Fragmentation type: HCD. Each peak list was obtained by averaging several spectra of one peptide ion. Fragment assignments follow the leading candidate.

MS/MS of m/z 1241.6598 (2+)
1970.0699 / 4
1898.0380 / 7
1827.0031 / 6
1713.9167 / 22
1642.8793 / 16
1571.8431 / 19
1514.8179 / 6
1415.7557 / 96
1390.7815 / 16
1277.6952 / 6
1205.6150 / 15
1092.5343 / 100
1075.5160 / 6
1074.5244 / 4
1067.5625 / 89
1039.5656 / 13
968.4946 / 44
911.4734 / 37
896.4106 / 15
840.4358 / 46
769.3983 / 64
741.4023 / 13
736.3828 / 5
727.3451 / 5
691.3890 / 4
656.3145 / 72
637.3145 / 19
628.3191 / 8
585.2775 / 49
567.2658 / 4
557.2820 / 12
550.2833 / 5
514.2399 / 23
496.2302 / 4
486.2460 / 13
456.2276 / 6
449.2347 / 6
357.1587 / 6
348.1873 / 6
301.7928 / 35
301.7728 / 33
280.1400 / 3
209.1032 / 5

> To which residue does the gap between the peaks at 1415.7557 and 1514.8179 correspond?
The peaks are 99.0622 apart, matching valine (V) with residue mass 99.0684.

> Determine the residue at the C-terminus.
The residue is lysine (K).

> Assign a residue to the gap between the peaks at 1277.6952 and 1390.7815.
A residue mass of 113.0841, that of leucine or isoleucine (L/I), matches the observed gap of 113.0863.

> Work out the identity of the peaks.
209.1032  int HA
280.1400  int HAA
348.1873  y3
357.1587  int PVC[+57.0215]
449.2347  y4
456.2276  int PVC[+57.0215]V
486.2460  a5
496.2302  b5-H2O
514.2399  b5
550.2833  y5
557.2820  a6
567.2658  b6-H2O
585.2775  b6
628.3191  a7
637.3145  y6
656.3145  b7
736.3828  y7
741.4023  a8
769.3983  b8
840.4358  b9
896.4106  y8
911.4734  b10
968.4946  b11
1039.5656  a12
1067.5625  b12
1074.5244  y10-H2O
1075.5160  y10-NH3
1092.5343  y10
1205.6150  y11
1277.6952  b14
1390.7815  b15
1415.7557  y13
1514.8179  y14
1571.8431  y15
1642.8793  y16
1713.9167  y17
1827.0031  y18
1898.0380  y19

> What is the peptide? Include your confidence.
1. TGAFHAAIAAGVPIIPVC[+57.0215]VSTTSNK (confident)

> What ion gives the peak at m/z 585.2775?
The signal at m/z 585.2775 corresponds to b6, namely the first 6 residues (TGAFHA), charge 1+.

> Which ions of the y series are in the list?
y3, y4, y5, y6, y7, y8, y10, y11, y13, y14, y15, y16, y17, y18 and y19.